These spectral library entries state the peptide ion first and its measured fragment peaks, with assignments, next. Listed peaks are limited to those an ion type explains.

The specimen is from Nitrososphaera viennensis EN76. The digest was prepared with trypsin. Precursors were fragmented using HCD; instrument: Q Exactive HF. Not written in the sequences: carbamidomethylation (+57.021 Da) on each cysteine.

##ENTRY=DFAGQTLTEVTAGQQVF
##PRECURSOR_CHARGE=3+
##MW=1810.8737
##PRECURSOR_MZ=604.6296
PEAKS
(120.080, 81) immonium F
(129.065, 11) int(AG)
(166.086, 85) y1+
(173.092, 7) int(TA)
(183.112, 8) int(VT-H2O)
(186.087, 26) int(GQ)
(200.139, 7) int(QV-CO)
(201.123, 5) int(VT)
(215.138, 4) int(TL)
(228.133, 6) int(QV)
(231.097, 7) int(TE)
(235.107, 100) a2+
(257.123, 23) int(QQ)
(263.102, 47) b2+
(265.154, 15) y2+
(312.153, 4) int(TEV-H2O)
(314.145, 21) int(GQQ)
(330.166, 4) int(TEV)
(334.138, 19) b3+
(358.171, 13) int(AGQT)
(375.199, 9) y3-H2O+
(385.183, 8) int(AGQQ)
(391.160, 6) b4+
(413.212, 9) int(GQQV)
(519.216, 8) b5+
(602.255, 9) b6-H2O+
(620.265, 15) b6+
(715.339, 10) b7-H2O+
(733.349, 7) b7+
(816.386, 9) b8-H2O+
(945.426, 9) b9-H2O+
(963.440, 8) b9+
(1044.487, 4) b10-H2O+
(1062.504, 4) b10+
Certainty: 99%